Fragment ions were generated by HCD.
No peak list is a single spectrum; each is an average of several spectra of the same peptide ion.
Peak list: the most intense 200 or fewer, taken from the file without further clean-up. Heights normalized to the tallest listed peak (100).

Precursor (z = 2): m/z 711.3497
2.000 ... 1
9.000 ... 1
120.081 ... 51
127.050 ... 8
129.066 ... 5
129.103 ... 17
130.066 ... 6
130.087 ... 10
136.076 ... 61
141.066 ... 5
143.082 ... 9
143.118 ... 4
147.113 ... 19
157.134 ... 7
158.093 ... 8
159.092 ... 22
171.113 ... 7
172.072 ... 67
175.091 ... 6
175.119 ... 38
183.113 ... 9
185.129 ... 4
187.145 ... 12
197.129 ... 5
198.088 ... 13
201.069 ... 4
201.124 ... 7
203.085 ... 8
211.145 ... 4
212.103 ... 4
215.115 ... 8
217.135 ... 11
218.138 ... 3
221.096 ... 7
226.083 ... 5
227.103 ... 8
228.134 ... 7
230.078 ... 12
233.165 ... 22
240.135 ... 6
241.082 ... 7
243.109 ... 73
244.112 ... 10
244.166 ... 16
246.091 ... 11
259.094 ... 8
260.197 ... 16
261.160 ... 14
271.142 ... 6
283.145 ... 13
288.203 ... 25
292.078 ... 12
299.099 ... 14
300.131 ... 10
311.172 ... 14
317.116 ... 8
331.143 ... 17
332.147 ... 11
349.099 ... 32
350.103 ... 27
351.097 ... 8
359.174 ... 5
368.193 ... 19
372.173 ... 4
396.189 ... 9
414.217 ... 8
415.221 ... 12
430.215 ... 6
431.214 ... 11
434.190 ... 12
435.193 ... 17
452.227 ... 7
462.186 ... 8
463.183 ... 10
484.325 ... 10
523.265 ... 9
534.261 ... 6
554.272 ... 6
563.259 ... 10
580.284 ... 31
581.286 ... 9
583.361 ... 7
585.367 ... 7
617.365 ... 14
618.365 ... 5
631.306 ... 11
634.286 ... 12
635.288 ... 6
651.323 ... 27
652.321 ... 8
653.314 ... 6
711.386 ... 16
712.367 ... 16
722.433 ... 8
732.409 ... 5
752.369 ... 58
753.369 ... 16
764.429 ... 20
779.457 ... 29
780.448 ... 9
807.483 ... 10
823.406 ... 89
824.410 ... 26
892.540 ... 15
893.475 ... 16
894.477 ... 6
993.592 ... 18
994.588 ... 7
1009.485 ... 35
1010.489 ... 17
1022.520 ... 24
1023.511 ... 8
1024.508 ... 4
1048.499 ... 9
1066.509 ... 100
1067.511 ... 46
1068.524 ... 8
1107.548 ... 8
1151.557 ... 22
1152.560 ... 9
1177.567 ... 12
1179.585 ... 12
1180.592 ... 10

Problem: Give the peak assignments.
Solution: y(1) at 175.119, y(5) at 523.265, y(6) at 580.284, y(7) at 651.323, y(8) at 752.369, y(9) at 823.406, y(10) at 1009.485, y(11) at 1066.509, y(12) at 1179.585, b(2) at 172.072, b(3) at 243.109, y(1)-NH3 at 158.093, y(6)-NH3 at 563.259, y(11)-H2O at 1048.499, b(3)-NH3 at 226.083, b(5)-NH3 at 396.189, a(3) at 215.115, int(AG) at 129.066, int(LG-CO) at 143.118, int(AL-CO) at 157.134, int(LG) at 171.113, int(AL) at 185.129, int(GW) at 244.112, int(WAT) at 359.174, int(WATA) at 430.215, imm. F at 120.081, imm. W at 159.092, y(6) 13C at 581.286, y(7) 13C at 652.321, y(7) 13C2 at 653.314, y(8) 13C at 753.369, y(9) 13C at 824.410, y(10) 13C at 1010.489, y(11) 13C at 1067.511, y(11) 13C2 at 1068.524, y(12) 13C at 1180.592

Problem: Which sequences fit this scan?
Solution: GNALGWATAGGSGFR [very high, 99%]

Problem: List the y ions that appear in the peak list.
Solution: y1, y5, y6, y7, y8, y9, y10, y11 and y12.

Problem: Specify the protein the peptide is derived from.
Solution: Small ribosomal subunit protein uS11 (rpsK, P0A7R9), residues 39 to 53.

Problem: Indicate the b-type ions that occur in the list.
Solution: b2 and b3.